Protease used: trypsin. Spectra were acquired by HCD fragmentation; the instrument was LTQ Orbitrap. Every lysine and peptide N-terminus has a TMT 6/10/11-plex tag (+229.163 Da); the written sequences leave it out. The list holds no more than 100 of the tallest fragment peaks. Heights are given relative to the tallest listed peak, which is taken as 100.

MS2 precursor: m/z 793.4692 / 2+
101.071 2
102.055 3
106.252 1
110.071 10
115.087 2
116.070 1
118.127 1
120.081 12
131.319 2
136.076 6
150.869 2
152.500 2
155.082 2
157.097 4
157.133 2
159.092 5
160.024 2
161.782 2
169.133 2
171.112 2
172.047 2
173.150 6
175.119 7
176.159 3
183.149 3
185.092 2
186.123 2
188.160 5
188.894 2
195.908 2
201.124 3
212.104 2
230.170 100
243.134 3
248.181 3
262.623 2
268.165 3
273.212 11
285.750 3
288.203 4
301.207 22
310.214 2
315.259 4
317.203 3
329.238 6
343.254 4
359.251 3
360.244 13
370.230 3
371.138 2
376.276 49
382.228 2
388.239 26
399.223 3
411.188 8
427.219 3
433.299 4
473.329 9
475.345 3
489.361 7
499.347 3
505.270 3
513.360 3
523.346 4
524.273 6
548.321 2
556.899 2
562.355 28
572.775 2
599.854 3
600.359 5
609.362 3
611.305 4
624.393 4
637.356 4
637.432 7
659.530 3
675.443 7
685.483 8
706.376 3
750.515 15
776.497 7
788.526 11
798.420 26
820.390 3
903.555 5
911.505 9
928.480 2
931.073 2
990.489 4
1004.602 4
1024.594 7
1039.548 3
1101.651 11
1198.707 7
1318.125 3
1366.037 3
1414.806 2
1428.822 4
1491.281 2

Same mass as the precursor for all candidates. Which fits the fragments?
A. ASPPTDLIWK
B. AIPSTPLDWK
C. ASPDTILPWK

ASPPTDLIWK, choice A. Matched b and y ions per candidate: 14 for A, 4 for B and 8 for C.

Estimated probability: 0.99
Annotated peaks: intact tag 230.170; y1 376.276; y2 562.355; b2 388.239; b6 798.420; b1 301.207; a2 360.244; y7 1101.651; a1 273.212; y4 788.526; b7 911.505; internal-PPTD 411.188; b8 1024.594; y3 675.443; y8 1198.707; internal-PPTDL 524.273; y5 903.555; W immonium 159.092; y6 1004.602; internal-PPTDLI 637.356; b2-H2O 370.230; y1-NH3 359.251; internal-PTDL 427.219; y8++ 599.854